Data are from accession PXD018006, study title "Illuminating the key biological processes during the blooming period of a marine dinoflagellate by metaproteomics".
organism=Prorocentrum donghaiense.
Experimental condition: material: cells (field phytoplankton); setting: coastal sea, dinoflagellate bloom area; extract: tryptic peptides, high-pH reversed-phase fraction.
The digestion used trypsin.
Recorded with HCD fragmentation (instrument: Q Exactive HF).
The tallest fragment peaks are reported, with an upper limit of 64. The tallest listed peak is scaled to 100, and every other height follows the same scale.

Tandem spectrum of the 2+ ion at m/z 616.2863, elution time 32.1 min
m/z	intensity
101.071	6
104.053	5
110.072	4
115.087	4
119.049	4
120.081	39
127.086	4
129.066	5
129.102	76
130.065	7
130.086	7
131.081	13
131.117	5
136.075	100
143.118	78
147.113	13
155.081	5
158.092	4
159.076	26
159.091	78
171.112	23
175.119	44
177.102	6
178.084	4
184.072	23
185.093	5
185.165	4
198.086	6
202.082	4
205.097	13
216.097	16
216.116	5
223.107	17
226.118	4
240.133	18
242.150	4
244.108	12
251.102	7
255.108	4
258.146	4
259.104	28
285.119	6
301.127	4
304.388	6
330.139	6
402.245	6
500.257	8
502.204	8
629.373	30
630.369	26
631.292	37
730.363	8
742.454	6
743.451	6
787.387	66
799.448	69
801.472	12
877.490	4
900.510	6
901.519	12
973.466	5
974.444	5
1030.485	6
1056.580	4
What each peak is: y1 = 175.119; y4 = 500.257; y5 = 631.292; y6 = 730.363; y7 = 787.387; y8 = 973.466; y9 = 1030.485; b2 = 202.082; b3 = 259.104; b5 = 502.204; y1-NH3 = 158.092; b2-H2O = 184.072; int(GWG) = 301.127; imm(M) = 104.053; imm(H) = 110.072; imm(W) = 159.091
Proposed sequence: [+43.0058]-SAGWGVMTSHR (probable)
Formula: C51H78N18O16S | Share of listed intensity explained: 31% | Bond coverage: 7 of 10 | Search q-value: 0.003